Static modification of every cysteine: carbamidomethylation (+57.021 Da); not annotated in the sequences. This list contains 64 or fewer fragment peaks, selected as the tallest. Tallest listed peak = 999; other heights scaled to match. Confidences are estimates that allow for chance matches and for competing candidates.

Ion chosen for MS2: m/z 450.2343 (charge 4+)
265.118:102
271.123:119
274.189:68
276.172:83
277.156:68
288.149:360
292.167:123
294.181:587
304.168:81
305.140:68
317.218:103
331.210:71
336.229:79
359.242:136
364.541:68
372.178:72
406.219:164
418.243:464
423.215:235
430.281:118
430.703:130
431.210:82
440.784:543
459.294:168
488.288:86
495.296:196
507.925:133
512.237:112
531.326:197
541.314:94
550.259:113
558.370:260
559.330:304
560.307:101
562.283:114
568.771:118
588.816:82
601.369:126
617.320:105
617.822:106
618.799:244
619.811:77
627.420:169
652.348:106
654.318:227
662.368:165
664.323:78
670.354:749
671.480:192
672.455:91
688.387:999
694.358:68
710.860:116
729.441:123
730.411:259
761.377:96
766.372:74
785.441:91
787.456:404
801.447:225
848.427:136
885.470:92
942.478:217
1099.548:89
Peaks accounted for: y3 +VGR (331.210), y4 +S (418.243), y5 +L (531.326), y6 +M (662.368), y8 +GE (848.427), y11 +GGH (1099.548), y11(2+) (550.259), y12(2+) +H (618.799), y13(2+) +A (654.318), y14(2+) +L (710.860), y15(2+) +T (761.377), y15(3+) (507.925), y16(3+) +Y (562.283), b2 +LY (277.156), b11(2+) (568.771)
Call: LYTLAHGGHGEMLSVGR - 90%
Mods: none | Calculated monoisotopic mass: 1796.8992 Da | Mass error: +4.9 ppm | Intensity explained: 21% | Backbone bonds with an ion: 11 of 16 | Measured neutral mass: 1796.908 Da | Order not fixed by the main ion series: G7-H9, G10-E11, V15-R17

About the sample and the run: Organism of origin: Myxococcus xanthus DK 1622. Recorded for this sample: strain: DK1622 background; material: cells. Proteolysis: trypsin. Instrument = Orbitrap Exploris 480; fragmentation = HCD.